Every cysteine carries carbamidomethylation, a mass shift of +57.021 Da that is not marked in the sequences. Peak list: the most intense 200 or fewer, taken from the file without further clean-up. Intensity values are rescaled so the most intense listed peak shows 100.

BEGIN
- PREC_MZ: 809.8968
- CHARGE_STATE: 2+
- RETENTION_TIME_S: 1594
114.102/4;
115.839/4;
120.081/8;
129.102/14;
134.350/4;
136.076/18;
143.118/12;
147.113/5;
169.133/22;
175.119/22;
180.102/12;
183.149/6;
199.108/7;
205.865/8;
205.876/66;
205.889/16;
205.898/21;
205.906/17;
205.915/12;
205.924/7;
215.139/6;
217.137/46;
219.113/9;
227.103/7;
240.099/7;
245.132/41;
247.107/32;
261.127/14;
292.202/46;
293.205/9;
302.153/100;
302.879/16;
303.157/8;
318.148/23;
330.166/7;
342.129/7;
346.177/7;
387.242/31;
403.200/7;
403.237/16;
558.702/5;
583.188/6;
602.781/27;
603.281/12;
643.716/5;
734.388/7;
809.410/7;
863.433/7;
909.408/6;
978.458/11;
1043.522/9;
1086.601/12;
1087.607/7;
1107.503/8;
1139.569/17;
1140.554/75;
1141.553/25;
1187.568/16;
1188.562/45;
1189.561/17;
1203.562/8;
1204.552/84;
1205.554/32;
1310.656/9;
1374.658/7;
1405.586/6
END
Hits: {"IMGIPEDEQ[Deamidated]M[Oxidation]GLLR": 0.90}
Molecular formula: C68H115N17O24S2; Calculated monoisotopic mass: 1617.7742 Da; Error: +3.0 ppm; Bond coverage: 8 of 13; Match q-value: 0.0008; Protein: Myosin-9 (Myh9, Q8VDD5); Organism: Mus musculus; Observed mass: 1617.779 Da; Residues whose order the peaks leave open: I1-M2, Q9-L13
Ion assignments:
175.12	y1
217.14	a2
245.13	b2
302.15	b3
303.16	b3 iso1
318.15	int. M[Oxidation]GL
342.13	int. PED
602.78	y10++
603.28	y10++ iso1
734.39	y6
863.43	y7
978.46	y8
1107.50	y9
1140.55	y10-CH4SO
1141.55	y10-CH4SO iso1
1204.55	y10
1205.55	y10 iso1
1310.66	y12-CH4SO
1374.66	y12

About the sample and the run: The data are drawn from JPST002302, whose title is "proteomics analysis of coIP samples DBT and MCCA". The biological material was derived from Mus musculus. Recorded for this sample: treatment: IgG control pull-down. Protease: trypsin. For these measurements the instrument was Q Exactive and fragmentation was done by HCD.